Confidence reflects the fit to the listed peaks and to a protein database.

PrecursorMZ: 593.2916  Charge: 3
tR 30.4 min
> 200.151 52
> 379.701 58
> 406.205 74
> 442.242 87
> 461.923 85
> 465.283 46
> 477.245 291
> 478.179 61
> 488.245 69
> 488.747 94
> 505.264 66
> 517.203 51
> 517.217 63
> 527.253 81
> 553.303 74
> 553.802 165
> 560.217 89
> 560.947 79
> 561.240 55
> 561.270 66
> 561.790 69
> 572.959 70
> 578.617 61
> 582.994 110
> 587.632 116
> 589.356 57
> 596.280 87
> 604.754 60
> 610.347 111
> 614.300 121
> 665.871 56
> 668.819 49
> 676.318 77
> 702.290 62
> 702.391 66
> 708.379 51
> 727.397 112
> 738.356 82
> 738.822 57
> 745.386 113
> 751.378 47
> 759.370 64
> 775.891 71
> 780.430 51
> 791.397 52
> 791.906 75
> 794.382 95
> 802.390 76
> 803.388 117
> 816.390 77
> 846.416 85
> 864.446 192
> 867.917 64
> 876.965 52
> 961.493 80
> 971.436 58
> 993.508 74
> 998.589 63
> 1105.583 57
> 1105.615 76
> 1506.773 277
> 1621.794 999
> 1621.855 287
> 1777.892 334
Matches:
* (cam)-VDC(cam)QLLQHLHSENK (prob. 0.70)
* VD(cam)C(cam)QLLQHLHSENK (prob. 0.15)
Annotation under the best match: y(13) = 1621.794; precursor = 1777.892; y(12) = 1506.773; y(7) = 864.446; y(5) = 614.300; precursor-NH3+++ = 587.632; y(12)-NH3++ = 745.386; b(4) = 560.217; y(5)-H2O = 596.280; y(7)-H2O = 846.416; b(13)++ = 816.390; y(13)-H2O++ = 802.390; y(9)++ = 553.303; y(8)-NH3++ = 488.245; b(12)++ = 759.370; DC(cam)QL internal = 517.217; y(9) = 1105.583

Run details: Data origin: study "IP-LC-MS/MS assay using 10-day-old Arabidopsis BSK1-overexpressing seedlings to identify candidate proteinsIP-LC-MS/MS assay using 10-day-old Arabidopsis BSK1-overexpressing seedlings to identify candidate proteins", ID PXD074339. The biological source of the sample is Arabidopsis thaliana. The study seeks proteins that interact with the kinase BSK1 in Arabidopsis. Sample conditions: material: seedlings; time: 10 days; extract: anti-GFP immunoprecipitation. Proteins were proteolysed with trypsin. Data were collected with CID fragmentation on timsTOF Pro.